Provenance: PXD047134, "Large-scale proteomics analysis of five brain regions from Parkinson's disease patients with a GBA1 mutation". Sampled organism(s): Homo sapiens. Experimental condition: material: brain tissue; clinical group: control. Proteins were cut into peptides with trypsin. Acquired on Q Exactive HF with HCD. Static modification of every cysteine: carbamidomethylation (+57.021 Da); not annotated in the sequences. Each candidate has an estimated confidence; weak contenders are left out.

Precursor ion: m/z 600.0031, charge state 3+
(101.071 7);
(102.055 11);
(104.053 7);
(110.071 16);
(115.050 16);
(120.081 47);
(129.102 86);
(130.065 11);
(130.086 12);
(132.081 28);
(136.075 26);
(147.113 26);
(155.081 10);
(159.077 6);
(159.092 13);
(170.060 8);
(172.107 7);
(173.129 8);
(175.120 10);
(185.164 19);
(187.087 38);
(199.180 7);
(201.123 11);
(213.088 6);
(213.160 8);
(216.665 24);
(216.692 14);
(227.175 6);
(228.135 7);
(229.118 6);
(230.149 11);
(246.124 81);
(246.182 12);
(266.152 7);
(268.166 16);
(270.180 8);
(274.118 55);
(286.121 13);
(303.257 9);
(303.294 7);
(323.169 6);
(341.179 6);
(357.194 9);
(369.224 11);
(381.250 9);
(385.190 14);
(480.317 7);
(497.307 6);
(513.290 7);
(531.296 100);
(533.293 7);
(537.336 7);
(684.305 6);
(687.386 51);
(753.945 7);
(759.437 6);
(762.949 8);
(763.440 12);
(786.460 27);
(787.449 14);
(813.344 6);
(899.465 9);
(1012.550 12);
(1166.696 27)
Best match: SWETKPGLLVGVPGMVK
Assignment confidence: 99%
PTMs: none | Calculated mass: 1796.9859 Da | Error: +0.9 ppm | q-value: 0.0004 | Protein match: Glutathione hydrolase 7 (GGT7, Q9UJ14) | Protein's organism: Homo sapiens | Precursor neutral mass: 1796.987 Da | Stretches of unproven order: S1-W2, E3-K5, P6-L8, G11-V12, P13-M15
Ions assigned:
| m/z | ion |
|---|---|
| 531.296 | y5 |
| 129.102 | y1-H2O |
| 246.124 | a2 |
| 274.118 | b2 |
| 687.386 | y7 |
| 1166.696 | y12 |
| 786.460 | y8 |
| 147.113 | y1 |
| 185.164 | internal LV-CO |
| 268.166 | internal PGL |
| 385.190 | internal VPGM |
| 159.092 | W immonium |
| 286.121 | internal PGM |
| 1012.550 | b9 |
| 130.086 | y1-NH3 |
| 246.182 | y2 |
| 230.149 | internal TK |
| 102.055 | E immonium |
| 155.081 | internal PG |
| 899.465 | b8 |
| 381.250 | internal PGLL |
| 762.949 | y15++ |
| 213.160 | internal LV |
| 270.180 | internal LVG |
| 104.053 | M immonium |
| 753.945 | y15-H2O++ |
| 480.317 | internal PGLLV |
| 266.152 | y5++ |
| 199.180 | internal LL-CO |
| 227.175 | internal LL |